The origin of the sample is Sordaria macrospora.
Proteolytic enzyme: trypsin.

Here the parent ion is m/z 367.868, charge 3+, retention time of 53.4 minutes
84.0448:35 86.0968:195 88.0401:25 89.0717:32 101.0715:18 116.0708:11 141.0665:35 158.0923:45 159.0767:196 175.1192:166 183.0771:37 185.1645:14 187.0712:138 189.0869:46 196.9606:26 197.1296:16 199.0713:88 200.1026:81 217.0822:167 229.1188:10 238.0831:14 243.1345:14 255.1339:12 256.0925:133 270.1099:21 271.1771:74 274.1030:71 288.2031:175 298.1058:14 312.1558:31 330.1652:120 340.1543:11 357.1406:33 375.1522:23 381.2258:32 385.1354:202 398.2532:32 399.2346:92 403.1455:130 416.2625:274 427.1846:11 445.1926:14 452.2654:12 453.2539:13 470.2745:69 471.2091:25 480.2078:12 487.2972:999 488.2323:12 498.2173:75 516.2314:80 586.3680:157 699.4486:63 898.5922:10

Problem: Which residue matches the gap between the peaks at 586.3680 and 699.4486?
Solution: Delta = 113.0806; match: leucine or isoleucine (L/I) (residue mass 113.0841).

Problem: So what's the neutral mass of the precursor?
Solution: Computed: 1100.582 Da. Method: (m/z − 1.00728) × 3.

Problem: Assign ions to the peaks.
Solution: 175.1192: y1, 288.2031: y2, 416.2625: y3, 487.2972: y4, 586.3680: y5, 699.4486: y6, 187.0712: b2, 274.1030: b3, 403.1455: b4, 516.2314: b5, 158.0923: y1-NH3, 271.1771: y2-NH3, 398.2532: y3-H2O, 399.2346: y3-NH3, 470.2745: y4-NH3, 256.0925: b3-H2O, 385.1354: b4-H2O, 498.2173: b5-H2O, 88.0401: a1, 159.0767: a2, 375.1522: a4, 488.2323: a5, 189.0869: int(SE-CO), 199.0713: int(SE-H2O), 200.1026: int(AQ), 217.0822: int(SE), 243.1345: int(EL), 312.1558: int(SEL-H2O), 330.1652: int(SEL), 84.0448: E-H2O immonium, 86.0968: L/I immonium, 101.0715: Q immonium

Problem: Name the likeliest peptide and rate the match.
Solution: DASELVAQLR (99%)

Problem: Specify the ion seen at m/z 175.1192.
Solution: That peak, m/z 175.1192, is y1: the last residue (R), charge 1+.

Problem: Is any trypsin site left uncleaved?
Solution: Zero.

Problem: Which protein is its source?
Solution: T-complex protein 1 subunit alpha (SMACR_01159, A0A8S8ZE46), residues 459 to 468.